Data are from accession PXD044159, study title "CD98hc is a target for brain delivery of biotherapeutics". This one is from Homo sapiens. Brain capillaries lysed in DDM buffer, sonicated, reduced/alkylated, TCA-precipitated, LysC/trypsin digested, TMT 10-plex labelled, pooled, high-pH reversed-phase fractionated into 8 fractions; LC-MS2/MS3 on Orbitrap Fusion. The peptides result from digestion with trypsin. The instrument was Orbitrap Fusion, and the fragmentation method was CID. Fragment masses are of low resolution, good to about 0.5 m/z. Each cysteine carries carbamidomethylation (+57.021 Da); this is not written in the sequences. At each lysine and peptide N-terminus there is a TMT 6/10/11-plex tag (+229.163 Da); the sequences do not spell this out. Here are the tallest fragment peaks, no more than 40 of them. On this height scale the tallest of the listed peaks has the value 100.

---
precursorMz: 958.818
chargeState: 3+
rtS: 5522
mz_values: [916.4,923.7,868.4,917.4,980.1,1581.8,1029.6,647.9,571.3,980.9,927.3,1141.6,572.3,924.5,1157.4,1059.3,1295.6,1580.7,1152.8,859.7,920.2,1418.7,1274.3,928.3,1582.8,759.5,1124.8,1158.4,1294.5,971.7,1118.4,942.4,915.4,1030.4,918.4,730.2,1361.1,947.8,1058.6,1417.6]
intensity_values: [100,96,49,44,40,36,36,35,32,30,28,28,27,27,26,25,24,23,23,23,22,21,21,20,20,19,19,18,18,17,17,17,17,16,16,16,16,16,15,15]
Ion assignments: 916.4 -> y5; 1029.6 -> y6; 1157.4 -> y7; 1294.5 -> y8; 647.9 -> y8^2+; 1058.6 -> y15^2+; 1152.8 -> y17^2+; 571.3 -> b3; 759.5 -> b5; 1141.6 -> b9; 1417.6 -> b11; 1580.7 -> b12; 859.7 -> b13^2+; 923.7 -> b14^2+; 980.1 -> b15^2+; 942.4 -> a7; 917.4 -> y5 iso1; 1030.4 -> y6 iso1; 1158.4 -> y7 iso1
Call: VLESTPNNGYLYHQIGCCYK [90%]
Theoretical neutral mass: 2873.4246 Da
Matched intensity: 56%
Source protein: Interferon-induced protein with tetratricopeptide repeats 3 (IFIT3, O14879)
Location: 267-286
Species: Homo sapiens
Measured neutral mass: 2873.432 Da